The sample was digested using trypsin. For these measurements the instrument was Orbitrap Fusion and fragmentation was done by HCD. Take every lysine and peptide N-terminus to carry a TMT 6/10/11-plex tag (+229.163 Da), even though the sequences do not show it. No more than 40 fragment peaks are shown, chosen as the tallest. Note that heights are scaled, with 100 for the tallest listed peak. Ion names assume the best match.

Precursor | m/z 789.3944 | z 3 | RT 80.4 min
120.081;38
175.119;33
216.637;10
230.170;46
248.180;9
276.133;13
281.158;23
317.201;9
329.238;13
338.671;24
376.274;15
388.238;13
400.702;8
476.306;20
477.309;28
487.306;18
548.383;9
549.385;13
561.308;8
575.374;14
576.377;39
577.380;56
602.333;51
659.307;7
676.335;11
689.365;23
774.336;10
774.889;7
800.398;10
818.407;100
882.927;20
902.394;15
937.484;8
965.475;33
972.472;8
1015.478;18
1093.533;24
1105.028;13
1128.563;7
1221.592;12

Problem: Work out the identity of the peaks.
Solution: y1 (175.119), y3++ (216.637), y4 (561.308), y4++ (281.158), y5 (676.335), y5++ (338.671), y12++ (774.889), y14++ (882.927), b1 (317.201), b2 (388.238), b3 (487.306), b4 (602.333), b5 (689.365), b6 (818.407), b7 (965.475), b8 (1093.533), b9 (1221.592), y5-NH3 (659.307), y6-NH3 (774.336), y7-NH3 (902.394), y8-NH3 (1015.478), y9-NH3 (1128.563), b6-H2O (800.398), a7 (937.484), int FQ (276.133), Imm-F (120.081), whole tag (230.170)

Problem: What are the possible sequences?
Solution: SAVDSEFQQILQDDETRR, 0.99

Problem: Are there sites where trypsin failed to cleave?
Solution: The number of missed sites is 1: after R17.